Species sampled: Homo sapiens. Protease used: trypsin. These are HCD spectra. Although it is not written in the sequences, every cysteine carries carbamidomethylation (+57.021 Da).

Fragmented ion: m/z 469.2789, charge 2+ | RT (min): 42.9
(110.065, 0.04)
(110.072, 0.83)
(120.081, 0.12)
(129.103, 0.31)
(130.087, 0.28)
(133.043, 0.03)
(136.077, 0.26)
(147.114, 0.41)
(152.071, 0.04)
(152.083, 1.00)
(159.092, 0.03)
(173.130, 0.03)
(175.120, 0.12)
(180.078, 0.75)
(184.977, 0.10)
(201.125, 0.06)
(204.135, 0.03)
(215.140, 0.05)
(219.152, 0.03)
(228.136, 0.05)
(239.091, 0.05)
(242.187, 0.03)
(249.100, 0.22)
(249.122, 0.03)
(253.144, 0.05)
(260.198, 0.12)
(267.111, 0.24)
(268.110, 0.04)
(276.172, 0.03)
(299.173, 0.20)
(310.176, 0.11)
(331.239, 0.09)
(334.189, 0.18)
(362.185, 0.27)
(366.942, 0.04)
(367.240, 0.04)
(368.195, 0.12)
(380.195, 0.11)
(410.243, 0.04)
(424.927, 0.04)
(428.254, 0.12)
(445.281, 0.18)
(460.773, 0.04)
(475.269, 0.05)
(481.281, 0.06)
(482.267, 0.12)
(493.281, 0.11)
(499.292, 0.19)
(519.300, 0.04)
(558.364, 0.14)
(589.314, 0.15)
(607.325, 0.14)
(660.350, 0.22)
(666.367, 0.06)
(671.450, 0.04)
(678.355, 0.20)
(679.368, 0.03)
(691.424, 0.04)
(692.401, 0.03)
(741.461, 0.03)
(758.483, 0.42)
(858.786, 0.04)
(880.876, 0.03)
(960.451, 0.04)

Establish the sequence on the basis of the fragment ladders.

Since the precursor at m/z 469.2789 has charge 2+, its neutral mass is 936.543 Da.

Starting from water plus a proton (19.018), the y series reads from the C-terminus:
y1 147.114: +128.096 = K
y2 260.198: +113.084 = L/I
y3 331.239: +71.041 = A
y4 445.281: +114.042 = N
y5 558.364: +113.083 = L/I
y6 671.450: +113.086 = L/I
y7 758.483: +87.033 = S
From the end of the y ladder to the whole peptide (MH+): 179.07 = H with the terminal +42.01

b series read N-terminus first; origin at a proton (1.007):
b1 180.078: +179.071 = H with the terminal +42.01
b2 267.111: +87.033 = S
b3 380.195: +113.084 = L/I
b4 493.281: +113.086 = L/I
b5 607.325: +114.044 = N
b6 678.355: +71.030 = A
MH+ less water exceeds the last b ion by 241.18, corresponding to a gap that fits K + L/I (order open)

The sequence assigned to this spectrum is [+42.0106]-HSIINALK, and its computed mass is 936.539 Da. The mass differences alone cannot distinguish L from I.

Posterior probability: 99%
Fragment assignments: 152.083 -> a1, 110.072 -> immonium H, 180.078 -> b1, 758.483 -> y7, 147.114 -> y1, 129.103 -> y1-H2O, 130.087 -> y1-NH3, 362.185 -> b3-H2O, 267.111 -> b2, 249.100 -> b2-H2O, 660.350 -> b6-H2O, 678.355 -> b6, 299.173 -> int(INA), 445.281 -> y4, 589.314 -> b5-H2O, 558.364 -> y5, 607.325 -> b5, 260.198 -> y2, 428.254 -> y4-NH3, 493.281 -> b4, 380.195 -> b3, 331.239 -> y3, 201.125 -> int(SI), 228.136 -> int(IN), 475.269 -> b4-H2O, 671.450 -> y6, 460.773 -> prec-NH3++, 741.461 -> y7-NH3, 173.130 -> int(SI-CO), 242.187 -> y2-H2O